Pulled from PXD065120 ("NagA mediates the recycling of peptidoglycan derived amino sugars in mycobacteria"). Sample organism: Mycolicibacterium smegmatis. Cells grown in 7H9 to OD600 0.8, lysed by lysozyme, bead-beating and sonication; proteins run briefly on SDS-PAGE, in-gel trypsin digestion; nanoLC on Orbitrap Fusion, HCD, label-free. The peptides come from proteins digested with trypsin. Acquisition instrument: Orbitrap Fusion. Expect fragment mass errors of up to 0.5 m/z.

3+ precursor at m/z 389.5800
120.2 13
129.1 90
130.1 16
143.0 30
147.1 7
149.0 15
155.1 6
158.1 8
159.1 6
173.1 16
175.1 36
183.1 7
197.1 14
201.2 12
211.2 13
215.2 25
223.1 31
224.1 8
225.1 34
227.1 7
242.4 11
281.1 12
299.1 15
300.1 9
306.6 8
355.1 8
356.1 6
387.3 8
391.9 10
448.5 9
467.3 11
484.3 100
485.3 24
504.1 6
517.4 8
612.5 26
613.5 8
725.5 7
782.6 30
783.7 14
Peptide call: AAELGLKPLVR [0.99]
Theoretical neutral mass: 1165.7183 Da
Error: -0.1 ppm
Matched intensity: 46%
Annotated peaks: 484.3 y4; 175.1 y1; 782.6 y7; 143.0 b2; 612.5 y5; 485.3 y4 isotope; 783.7 y7 isotope; 467.3 y4-NH3; 391.9 y7 2+; 448.5 y8 2+; 613.5 y5 isotope; 158.1 y1-NH3; 387.3 y3; 306.6 y5 2+; 725.5 y6; 504.1 y9-H2O 2+